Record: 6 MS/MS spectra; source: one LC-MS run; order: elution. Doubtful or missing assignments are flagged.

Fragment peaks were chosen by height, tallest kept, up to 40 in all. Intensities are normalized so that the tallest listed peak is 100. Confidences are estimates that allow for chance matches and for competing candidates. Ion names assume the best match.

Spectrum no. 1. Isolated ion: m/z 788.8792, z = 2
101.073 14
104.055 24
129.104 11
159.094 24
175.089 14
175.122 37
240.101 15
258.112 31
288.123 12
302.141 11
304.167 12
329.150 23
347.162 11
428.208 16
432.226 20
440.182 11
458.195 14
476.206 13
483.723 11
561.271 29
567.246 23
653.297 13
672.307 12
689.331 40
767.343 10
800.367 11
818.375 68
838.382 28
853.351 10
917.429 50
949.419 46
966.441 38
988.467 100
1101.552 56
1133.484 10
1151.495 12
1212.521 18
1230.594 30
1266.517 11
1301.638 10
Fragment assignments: {"y1": 175.122, "b3-18": 258.112, "TAE internal": 302.141, "b4-18": 329.150, "b4": 347.162, "b5-18": 458.195, "b5": 476.206, "y8": 917.429, "y9": 988.467, "y10": 1101.552, "y11": 1230.594, "y12": 1301.638}
ID: SSTAELAN(-nh3)ETC(cam)AAIR
Estimated confidence: very low
Runners-up: -

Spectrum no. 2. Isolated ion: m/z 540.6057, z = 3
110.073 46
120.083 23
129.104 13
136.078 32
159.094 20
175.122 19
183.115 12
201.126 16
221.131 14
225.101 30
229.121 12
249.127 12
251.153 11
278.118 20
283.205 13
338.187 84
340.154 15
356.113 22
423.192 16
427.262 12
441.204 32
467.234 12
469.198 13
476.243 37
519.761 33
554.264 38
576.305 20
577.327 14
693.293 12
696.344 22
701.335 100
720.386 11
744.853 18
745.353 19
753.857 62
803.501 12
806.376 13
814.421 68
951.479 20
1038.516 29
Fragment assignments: {"immonium H": 110.073, "immonium F": 120.083, "immonium Y": 136.078, "y1": 175.122, "a2": 201.126, "SH internal": 225.101, "b2": 229.121, "HI internal": 251.153, "y2": 338.187, "b3": 340.154, "DE(-h2o)E internal": 356.113, "a4": 441.204, "y7-18^2": 467.234, "b4": 469.198, "y7^2": 476.243, "y8^2": 519.761, "y4": 554.264, "y9^2": 576.305, "y11^2": 696.344, "y5": 701.335, "y12-18^2": 744.853, "y12-18^2 13C": 745.353, "y12^2": 753.857, "b7": 806.376, "y6": 814.421, "y7": 951.479, "y8": 1038.516}
ID: IDE(-h2o)EISHIFSEYR
Estimated confidence: moderate
Runners-up: IDEE(-h2o)ISHIFSEYR, very low
Too few site-determining ions to place the modification firmly.

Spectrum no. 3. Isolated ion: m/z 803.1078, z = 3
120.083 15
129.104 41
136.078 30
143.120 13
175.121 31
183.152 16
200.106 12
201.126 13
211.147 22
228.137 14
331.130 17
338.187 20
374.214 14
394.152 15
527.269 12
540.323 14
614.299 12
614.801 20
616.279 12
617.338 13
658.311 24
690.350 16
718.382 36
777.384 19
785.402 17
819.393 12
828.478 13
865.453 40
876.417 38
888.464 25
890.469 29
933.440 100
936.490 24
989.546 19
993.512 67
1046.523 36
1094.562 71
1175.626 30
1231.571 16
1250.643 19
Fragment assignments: {"immonium F": 120.083, "y1": 175.121, "M(ox)LI internal": 374.214, "y5": 617.338, "y6": 718.382, "b7": 828.478, "y7": 865.453, "y8": 936.490, "y9": 993.512, "y10": 1094.562, "y11-18": 1175.626, "y12": 1250.643}
ID: QLKPTM(ox)LIGASGVTGAFTEDVVR as its M+1 isotope
Estimated confidence: high
Runners-up: -

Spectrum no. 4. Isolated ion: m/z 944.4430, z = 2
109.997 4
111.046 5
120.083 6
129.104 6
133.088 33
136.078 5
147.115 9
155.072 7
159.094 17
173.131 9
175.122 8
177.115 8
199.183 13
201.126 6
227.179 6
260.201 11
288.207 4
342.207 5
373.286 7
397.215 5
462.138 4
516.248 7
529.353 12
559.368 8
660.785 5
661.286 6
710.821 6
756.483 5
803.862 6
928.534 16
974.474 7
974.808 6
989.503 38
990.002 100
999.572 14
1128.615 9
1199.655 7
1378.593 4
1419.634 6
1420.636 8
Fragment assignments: {"immonium F": 120.083, "immonium Y": 136.078, "y1": 175.122, "b4": 397.215, "y4": 516.248, "y5-18": 661.286, "y11": 1378.593}
ID: PGLELSGFMNYYPEDR
Estimated confidence: low
Runners-up: -

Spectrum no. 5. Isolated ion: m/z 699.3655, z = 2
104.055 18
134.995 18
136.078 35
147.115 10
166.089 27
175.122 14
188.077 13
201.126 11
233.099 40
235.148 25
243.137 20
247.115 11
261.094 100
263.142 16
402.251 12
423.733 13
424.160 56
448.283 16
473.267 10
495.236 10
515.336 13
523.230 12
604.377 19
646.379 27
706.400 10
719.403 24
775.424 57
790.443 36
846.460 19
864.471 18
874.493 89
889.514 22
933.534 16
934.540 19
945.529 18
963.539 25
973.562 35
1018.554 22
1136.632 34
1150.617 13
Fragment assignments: {"immonium M": 104.055, "immonium Y": 136.078, "y1": 175.122, "a2": 233.099, "YV-28 internal": 235.148, "b2": 261.094, "YV internal": 263.142, "y3": 402.251, "b3": 424.160, "a4": 495.236, "y4": 515.336, "b4": 523.230, "y5": 646.379, "y6": 775.424, "y7": 874.493, "y8": 973.562, "y9": 1136.632}
ID: MEYVVEMLNIR as its M+1 isotope
Estimated confidence: very high
Runners-up: -

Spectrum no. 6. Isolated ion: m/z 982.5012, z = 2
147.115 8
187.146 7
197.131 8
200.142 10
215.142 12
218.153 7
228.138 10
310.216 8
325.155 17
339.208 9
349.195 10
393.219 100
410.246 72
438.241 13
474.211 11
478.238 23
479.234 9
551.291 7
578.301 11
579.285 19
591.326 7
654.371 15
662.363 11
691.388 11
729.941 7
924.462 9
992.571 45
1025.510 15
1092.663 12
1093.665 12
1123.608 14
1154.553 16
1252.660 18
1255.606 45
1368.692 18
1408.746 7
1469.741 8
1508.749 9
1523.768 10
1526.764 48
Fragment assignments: {"y1": 147.115, "TL-28 internal": 187.146, "TL-18 internal": 197.131, "y2-18": 200.142, "TL internal": 215.142, "y2": 218.153, "b3": 325.155, "y3": 349.195, "a4": 410.246, "b4": 438.241, "y4": 478.238, "b6-18": 578.301, "b6-17": 579.285, "y5": 591.326, "y6": 662.363, "b7-18": 691.388, "y8": 924.462, "y9": 1025.510, "y10": 1154.553, "y11": 1255.606, "y12": 1368.692, "y13": 1469.741, "y14-18": 1508.749, "y14": 1526.764}
ID: VN(-nh3)QIGTLTETFDAIEMAK
Estimated confidence: low
Runners-up: VNQ(-nh3)IGTLTETFDAIEMAK, very low
Too few site-determining ions to place the modification firmly.

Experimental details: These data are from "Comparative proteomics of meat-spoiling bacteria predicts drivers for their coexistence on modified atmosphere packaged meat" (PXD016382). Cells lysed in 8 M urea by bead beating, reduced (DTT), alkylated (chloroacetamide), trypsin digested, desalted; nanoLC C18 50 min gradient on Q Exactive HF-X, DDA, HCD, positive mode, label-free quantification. Experimental condition: material: bacterial cells; medium: meat simulation medium; time: exponential growth phase. The protein sample was treated with trypsin for digestion. Acquisition details: instrument Q Exactive HF-X, fragmentation HCD.